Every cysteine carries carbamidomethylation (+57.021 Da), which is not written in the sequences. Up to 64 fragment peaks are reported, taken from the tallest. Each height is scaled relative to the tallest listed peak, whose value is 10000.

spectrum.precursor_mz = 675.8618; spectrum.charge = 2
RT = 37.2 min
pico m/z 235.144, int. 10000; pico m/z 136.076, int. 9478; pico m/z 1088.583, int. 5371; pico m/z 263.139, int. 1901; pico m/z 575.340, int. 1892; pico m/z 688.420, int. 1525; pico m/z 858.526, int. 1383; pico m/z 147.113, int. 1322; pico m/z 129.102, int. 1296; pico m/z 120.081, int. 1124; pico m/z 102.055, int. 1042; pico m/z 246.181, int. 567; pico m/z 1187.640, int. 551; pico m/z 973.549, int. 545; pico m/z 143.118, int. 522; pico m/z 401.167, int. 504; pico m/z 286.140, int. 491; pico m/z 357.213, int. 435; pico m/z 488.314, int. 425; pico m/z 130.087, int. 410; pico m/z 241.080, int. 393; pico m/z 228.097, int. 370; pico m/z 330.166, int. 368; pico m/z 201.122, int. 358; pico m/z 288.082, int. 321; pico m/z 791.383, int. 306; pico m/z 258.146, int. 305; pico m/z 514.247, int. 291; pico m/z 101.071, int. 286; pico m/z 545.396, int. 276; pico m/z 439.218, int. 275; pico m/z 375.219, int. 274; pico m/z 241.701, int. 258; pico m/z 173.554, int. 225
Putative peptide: YVDDGLISLQ(+0.98)VK
ID confidence: 0.99
Molecular formula: C61H99N13O21
Precursor error: +0.9 ppm
Protein match: Pyruvate kinase PKM (PKM, P14618)
Protein positions: 175-186
Observed mass: 1349.709 Da
Residues whose order the peaks leave open: G5-L6
Fragment annotation: y1-H2O+ = 129.102, y1-NH3+ = 130.087, Y immonium = 136.076, y1+ = 147.113, int(IS) = 201.122, a2+ = 235.144, y2+ = 246.181, b2+ = 263.139, int(DGL) = 286.140, int(DDG) = 288.082, int(SLQ(+0.98)) = 330.166, y3-H2O+ = 357.213, y3+ = 375.219, int(DDGL) = 401.167, y4+ = 488.314, y5+ = 575.340, y6+ = 688.420, y8+ = 858.526, y9+ = 973.549, y10+ = 1088.583, y11+ = 1187.640

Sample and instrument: The sample originates from Homo sapiens. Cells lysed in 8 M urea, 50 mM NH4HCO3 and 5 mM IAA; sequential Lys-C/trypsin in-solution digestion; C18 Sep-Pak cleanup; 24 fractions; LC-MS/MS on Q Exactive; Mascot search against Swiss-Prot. Experimental condition: run type: fraction series; strain: MHCC97H; material: cells; health: hepatocellular carcinoma; method: Q Exactive, data-dependent LC-MS/MS; fraction: fraction 3. Fragmentation was carried out by HCD.